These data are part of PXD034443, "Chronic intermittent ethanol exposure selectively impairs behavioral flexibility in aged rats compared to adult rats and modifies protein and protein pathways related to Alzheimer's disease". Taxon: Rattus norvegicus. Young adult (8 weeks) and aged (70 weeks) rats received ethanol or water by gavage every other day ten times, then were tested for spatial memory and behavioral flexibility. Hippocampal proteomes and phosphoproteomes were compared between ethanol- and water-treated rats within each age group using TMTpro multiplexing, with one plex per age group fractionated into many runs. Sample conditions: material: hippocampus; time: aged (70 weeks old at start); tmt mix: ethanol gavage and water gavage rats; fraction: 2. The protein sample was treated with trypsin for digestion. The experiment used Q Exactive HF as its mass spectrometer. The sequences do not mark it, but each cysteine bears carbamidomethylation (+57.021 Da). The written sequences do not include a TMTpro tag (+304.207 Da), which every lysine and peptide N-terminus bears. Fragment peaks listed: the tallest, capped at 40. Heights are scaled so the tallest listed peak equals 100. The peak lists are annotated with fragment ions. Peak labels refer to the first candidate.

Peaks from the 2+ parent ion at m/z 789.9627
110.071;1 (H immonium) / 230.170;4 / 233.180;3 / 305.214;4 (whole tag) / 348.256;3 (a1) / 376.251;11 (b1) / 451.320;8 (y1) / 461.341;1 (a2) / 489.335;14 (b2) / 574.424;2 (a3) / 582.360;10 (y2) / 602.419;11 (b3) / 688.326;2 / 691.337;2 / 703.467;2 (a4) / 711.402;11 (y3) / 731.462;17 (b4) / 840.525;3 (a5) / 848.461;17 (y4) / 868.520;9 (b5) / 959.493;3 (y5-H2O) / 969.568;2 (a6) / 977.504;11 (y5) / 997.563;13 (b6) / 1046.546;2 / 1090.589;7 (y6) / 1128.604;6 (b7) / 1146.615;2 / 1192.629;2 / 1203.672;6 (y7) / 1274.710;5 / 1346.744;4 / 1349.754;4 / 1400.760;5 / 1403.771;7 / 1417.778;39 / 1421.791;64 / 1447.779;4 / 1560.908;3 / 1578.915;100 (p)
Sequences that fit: {"ALIEHEMK": "near certain, 99%"}
Modified residues: only the fixed ones
Molecular formula: C58[13C]14H121N13[15N]4O19S
Monoisotopic mass: 1577.9096 Da
Precursor mass error: +0.8 ppm
From protein: Acyl-protein thioesterase 2 (Lypla2, Q9QYL8)
Protein's organism: Rattus norvegicus
Measured neutral mass: 1577.911 Da